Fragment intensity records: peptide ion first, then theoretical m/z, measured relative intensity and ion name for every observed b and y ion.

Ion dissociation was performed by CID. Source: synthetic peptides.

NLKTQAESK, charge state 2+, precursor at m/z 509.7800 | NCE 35
147.113 1 y_1+
228.134 14 b_2+
229.142 2 b_4++
234.145 42 y_2+
293.171 1 b_5++
328.690 1 b_6++
332.169 1 y_6++
356.229 3 b_3+
363.187 3 y_3+
393.211 2 b_7++
396.217 37 y_7++
434.225 8 y_4+
452.759 25 y_8++
562.283 11 y_5+
585.336 4 b_5+
656.373 4 b_6+
663.331 100 y_6+
785.415 40 b_7+
791.426 77 y_7+
872.447 7 b_8+
904.510 2 y_8+

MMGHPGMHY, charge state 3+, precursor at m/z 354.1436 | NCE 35
182.081 3 y_1+
229.088 1 b_4++
263.088 5 b_2+
277.614 1 b_5++
302.631 23 y_5++
306.125 1 b_6++
319.140 1 y_2+
320.110 1 b_3+
371.160 4 y_6++
371.645 4 b_7++
399.671 37 y_7++
440.175 5 b_8++
450.181 1 y_3+
457.169 4 b_4+
465.191 100 y_8++
507.202 1 y_4+
604.255 6 y_5+
611.243 1 b_6+
741.314 1 y_6+
742.283 1 b_7+
798.335 1 y_7+

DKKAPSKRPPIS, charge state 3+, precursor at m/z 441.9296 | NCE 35
186.616 5 b_3++
219.134 1 y_2+
222.134 1 b_4++
244.129 8 b_2+
285.174 3 y_5++
314.177 8 b_6++
316.187 6 y_3+
349.221 4 y_6++
372.224 9 b_3+
378.224 7 b_7++
392.737 7 y_7++
413.239 57 y_4+
441.264 1 y_8++
476.782 30 y_9++
504.801 23 b_9++
540.830 100 y_10++
553.327 64 b_10++
569.341 26 y_5+
609.870 53 b_11++
627.346 3 b_6+
697.436 5 y_6+
755.441 2 b_7+
784.468 2 y_7+
881.520 3 y_8+
952.557 1 y_9+

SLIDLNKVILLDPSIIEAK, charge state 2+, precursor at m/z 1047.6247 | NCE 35
314.207 1 b_3+
347.193 1 y_3+
429.234 3 b_4+
460.277 6 y_4+
493.282 1 y_9++
498.808 1 b_9++
542.318 3 b_5+
573.361 1 y_5+
606.366 1 y_11++
656.361 5 b_6+
660.393 3 y_6+
669.406 1 b_12++
757.445 100 y_7+
761.448 1 b_14++
776.969 1 y_14++
784.456 5 b_7+
833.511 4 y_15++
872.472 34 y_8+
874.532 1 b_16++
883.525 27 b_8+
891.025 6 y_16++
939.053 1 b_17++
947.567 3 y_17++
974.572 3 b_18++
985.556 24 y_9+
996.609 24 b_9+
1004.109 5 y_18++
1098.641 29 y_10+
1109.693 16 b_10+
1211.725 36 y_11+
1222.777 27 b_11+
1310.793 23 y_12+
1337.804 65 b_12+
1434.857 1 b_13+
1438.888 7 y_13+
1521.889 1 b_14+
1552.931 5 y_14+
1634.973 3 b_15+
1666.015 1 y_15+
1748.057 3 b_16+
1781.042 1 y_16+
1877.099 3 b_17+
1894.126 1 y_17+
1948.136 1 b_18+

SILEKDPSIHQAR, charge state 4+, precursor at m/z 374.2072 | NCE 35
171.096 1 y_4+++
175.119 2 y_1+
187.611 1 y_3++
201.123 7 b_2+
208.791 1 y_5+++
246.156 1 y_2+
256.140 1 y_4++
270.152 1 y_7+++
286.176 1 b_5++
308.495 1 y_8+++
312.682 1 y_5++
314.207 1 b_3+
343.690 2 b_6++
351.193 1 y_9+++
356.198 6 y_6++
392.216 1 b_7++
394.207 3 y_10+++
404.725 10 y_7++
431.902 100 y_11+++
435.732 1 b_8++
443.250 1 b_4+
462.238 1 y_8++
469.597 1 y_12+++
492.274 1 b_9++
511.274 1 y_4+
526.286 1 y_9++
560.803 1 b_10++
571.345 1 b_5+
590.807 1 y_10++
624.358 1 y_5+
647.349 1 y_11++
660.351 1 b_12++
686.372 1 b_6+
703.891 1 y_12++
711.390 1 y_6+
783.425 1 b_7+
808.442 1 y_7+
923.469 1 y_8+

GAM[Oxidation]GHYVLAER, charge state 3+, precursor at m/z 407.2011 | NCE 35
129.066 3 b_2+
152.584 1 y_2++
175.119 1 y_1+
188.103 1 y_3++
235.594 1 b_5++
244.645 5 y_4++
276.101 2 b_3+
294.179 1 y_5++
304.162 3 y_2+
317.126 1 b_6++
333.123 1 b_4+
366.660 15 b_7++
375.199 15 y_3+
423.202 8 b_8++
444.240 3 y_7++
458.721 1 b_9++
470.182 2 b_5+
472.751 31 y_8++
488.283 18 y_4+
546.269 100 y_9++
587.351 2 y_5+
633.245 1 b_6+
732.313 4 b_7+
750.414 1 y_6+
845.397 1 b_8+
916.435 1 b_9+

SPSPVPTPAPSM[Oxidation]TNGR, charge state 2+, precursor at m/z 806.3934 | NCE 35
272.124 1 b_3+
346.183 1 y_3+
369.177 2 b_4+
425.198 1 y_8++
447.231 2 y_4+
468.245 22 b_5+
473.724 24 y_9++
524.248 2 y_10++
565.298 2 b_6+
572.774 37 y_11++
594.266 1 y_5+
622.309 5 y_12++
666.346 11 b_7+
670.835 27 y_13++
681.298 2 y_6+
714.351 36 y_14++
762.877 6 y_15++
763.398 2 b_8+
778.351 23 y_7+
834.436 5 b_9+
849.388 2 y_8+
931.488 1 b_10+
946.441 38 y_9+
1018.520 1 b_11+
1047.489 4 y_10+
1144.542 100 y_11+
1165.556 1 b_12+
1243.610 2 y_12+
1266.604 1 b_13+
1340.663 3 y_13+
1380.646 1 b_14+
1427.695 2 y_14+
1437.668 2 b_15+

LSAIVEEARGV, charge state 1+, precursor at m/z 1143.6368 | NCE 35
331.209 1 y_3+
385.245 1 b_4+
402.246 26 y_4+
484.313 3 b_5+
531.289 30 y_5+
613.356 4 b_6+
660.331 3 y_6+
742.398 4 b_7+
759.400 6 y_7+
813.435 5 b_8+
872.484 7 y_8+
943.521 18 y_9+
969.536 80 b_9+
1026.558 100 b_10+
1030.553 5 y_10+

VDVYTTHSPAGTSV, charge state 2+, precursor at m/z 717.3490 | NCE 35
205.118 7 y_2+
215.103 3 b_2+
306.166 9 y_3+
314.171 15 b_3+
363.187 13 y_4+
378.188 5 y_8++
434.225 3 y_5+
452.214 1 b_8++
477.234 9 b_4+
479.235 3 y_10++
500.740 1 b_9++
531.277 27 y_6+
560.767 10 y_11++
564.770 8 b_11++
578.282 11 b_5+
610.301 29 y_12++
615.293 100 b_12++
618.309 27 y_7+
658.810 83 b_13++
667.815 7 y_13++
679.330 3 b_6+
755.368 16 y_8+
816.389 22 b_7+
856.416 24 y_9+
903.421 31 b_8+
957.464 50 y_10+
1000.473 3 b_9+
1071.510 89 b_10+
1120.527 29 y_11+
1128.532 39 b_11+
1219.595 4 y_12+
1229.580 75 b_12+
1316.612 2 b_13+
1334.622 1 y_13+

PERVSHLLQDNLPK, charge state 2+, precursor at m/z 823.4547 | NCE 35
244.166 11 y_2+
357.250 2 y_3+
383.204 7 b_3+
410.227 5 b_7++
414.235 2 y_7++
466.769 2 b_8++
471.293 36 y_4+
482.272 5 b_4+
530.799 4 b_9++
539.306 16 y_9++
569.304 10 b_5+
586.320 11 y_5+
588.312 18 b_10++
632.356 3 y_11++
645.333 74 b_11++
701.875 100 b_12++
706.363 17 b_6+
710.407 28 y_12++
714.378 10 y_6+
750.402 13 b_13++
774.928 10 y_13++
819.447 1 b_7+
827.462 6 y_7+
932.531 21 b_8+
940.546 10 y_8+
1060.590 18 b_9+
1077.605 7 y_9+
1164.637 9 y_10+
1175.617 94 b_10+
1263.706 6 y_11+
1289.660 14 b_11+
1402.744 79 b_12+
1499.797 12 b_13+

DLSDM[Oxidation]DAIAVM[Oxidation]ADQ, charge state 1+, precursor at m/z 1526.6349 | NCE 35
431.177 1 b_4+
480.176 4 y_4+
578.213 3 b_5+
579.244 5 y_5+
650.281 33 y_6+
693.240 3 b_6+
763.365 14 y_7+
764.277 10 b_7+
834.403 9 y_8+
877.361 41 b_8+
948.398 43 b_9+
949.430 4 y_9+
1047.466 100 b_10+
1096.465 8 y_10+
1194.502 40 b_11+
1211.492 7 y_11+
1265.539 33 b_12+
1298.524 16 y_12+
1380.566 36 b_13+
1411.608 3 y_13+